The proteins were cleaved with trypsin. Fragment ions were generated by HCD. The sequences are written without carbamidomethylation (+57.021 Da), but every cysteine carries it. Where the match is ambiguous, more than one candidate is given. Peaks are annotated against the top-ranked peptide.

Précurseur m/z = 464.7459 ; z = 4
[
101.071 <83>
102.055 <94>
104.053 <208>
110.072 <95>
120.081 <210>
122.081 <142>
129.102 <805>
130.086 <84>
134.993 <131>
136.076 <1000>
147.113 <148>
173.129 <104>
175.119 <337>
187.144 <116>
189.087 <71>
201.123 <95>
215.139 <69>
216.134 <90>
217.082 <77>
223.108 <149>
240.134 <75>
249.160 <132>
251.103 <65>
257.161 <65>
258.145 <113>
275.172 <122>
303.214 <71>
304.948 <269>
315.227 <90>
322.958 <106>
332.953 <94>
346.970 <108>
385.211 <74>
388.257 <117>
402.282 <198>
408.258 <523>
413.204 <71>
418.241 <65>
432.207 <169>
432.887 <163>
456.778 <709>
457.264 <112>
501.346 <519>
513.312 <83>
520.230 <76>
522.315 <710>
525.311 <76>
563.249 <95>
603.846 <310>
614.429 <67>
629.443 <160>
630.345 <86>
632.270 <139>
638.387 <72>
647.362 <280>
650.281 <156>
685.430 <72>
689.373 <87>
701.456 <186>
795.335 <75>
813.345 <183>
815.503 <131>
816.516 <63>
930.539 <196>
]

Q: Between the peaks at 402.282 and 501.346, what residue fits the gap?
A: The observed gap, 99.064, agrees with the residue mass of valine (V), 99.068.

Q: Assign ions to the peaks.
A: 175.12: y1 +R; 303.21: y2 +K; 402.28: y3 +V; 501.35: y4 +V; 629.44: y5 +K; 315.23: y5^2; 815.50: y7 +GE; 408.26: y7^2; 930.54: y8 +D; 522.32: y9^2 +I; 603.85: y10^2 +Y; 647.36: y11^2 +S; 216.13: b2 +SK; 432.21: b4 +SE; 563.25: b5 +M; 650.28: b6 +S; 813.35: b7 +Y; 513.31: y9-H2O^2; 632.27: b6-H2O; 795.34: b7-H2O; 275.17: a3; 189.09: int(SE-CO); 217.08: int(SE); 223.11: int(SY-CO); 240.13: int(EK-H2O); 251.10: int(SY); 258.15: int(EK); 102.06: imm(E); 104.05: imm(M); 136.08: imm(Y)

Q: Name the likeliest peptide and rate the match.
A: SKSEMSYIDGEKVVKR
Assignment confidence: very high, 98%

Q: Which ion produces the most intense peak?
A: At m/z 136.076 the ion is imm(Y), which denotes the immonium ion of tyrosine.

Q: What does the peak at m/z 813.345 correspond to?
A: At m/z 813.345 the ion is b7, which denotes the first 7 residues (SKSEMSY), charge 1+.

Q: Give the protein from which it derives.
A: Sorbin and SH3 domain-containing protein 1 (SORBS1, Q9BX66), residues 479 to 494.

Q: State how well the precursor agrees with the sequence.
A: Taking 464.7450 as the calculated m/z, the error equals +1.9 ppm.